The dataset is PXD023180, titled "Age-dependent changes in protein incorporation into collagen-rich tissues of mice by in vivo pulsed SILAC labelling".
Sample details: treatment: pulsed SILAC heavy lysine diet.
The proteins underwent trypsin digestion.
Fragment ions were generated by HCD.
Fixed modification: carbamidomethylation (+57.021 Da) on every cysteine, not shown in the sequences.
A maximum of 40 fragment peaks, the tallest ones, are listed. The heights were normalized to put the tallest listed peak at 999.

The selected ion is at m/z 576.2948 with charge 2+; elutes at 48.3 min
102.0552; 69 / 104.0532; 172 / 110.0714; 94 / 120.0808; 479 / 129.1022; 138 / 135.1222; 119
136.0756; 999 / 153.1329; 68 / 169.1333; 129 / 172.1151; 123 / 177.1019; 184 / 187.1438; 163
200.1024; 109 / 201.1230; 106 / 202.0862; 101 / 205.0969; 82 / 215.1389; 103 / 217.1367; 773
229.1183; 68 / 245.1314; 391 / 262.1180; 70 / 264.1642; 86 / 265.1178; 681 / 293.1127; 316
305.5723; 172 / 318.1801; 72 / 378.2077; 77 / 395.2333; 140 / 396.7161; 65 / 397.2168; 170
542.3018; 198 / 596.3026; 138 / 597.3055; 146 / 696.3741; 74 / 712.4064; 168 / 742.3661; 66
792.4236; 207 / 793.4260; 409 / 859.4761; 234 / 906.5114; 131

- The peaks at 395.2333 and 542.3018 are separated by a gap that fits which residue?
  Taking the difference yields 147.0685, in agreement with phenylalanine (F), residue mass 147.0684.

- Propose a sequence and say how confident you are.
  {"YEFGIFNQK[Label:13C(6)]": "confident"}

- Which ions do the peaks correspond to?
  [(102.0552, "imm(E)"), (120.0808, "imm(F)"), (135.1222, "y1-H2O"), (136.0756, "imm(Y)"), (153.1329, "y1"), (177.1019, "internal-FG-CO"), (205.0969, "internal-FG"), (262.1180, "internal-FN"), (264.1642, "y2-NH3"), (265.1178, "a2"), (293.1127, "b2"), (318.1801, "internal-FGI"), (378.2077, "y3-NH3"), (395.2333, "y3"), (542.3018, "y4"), (712.4064, "y6"), (859.4761, "y7")]

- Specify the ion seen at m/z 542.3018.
  The ion y4 gives the peak at m/z 542.3018; it corresponds to the last 4 residues (FNQK), charge 1+.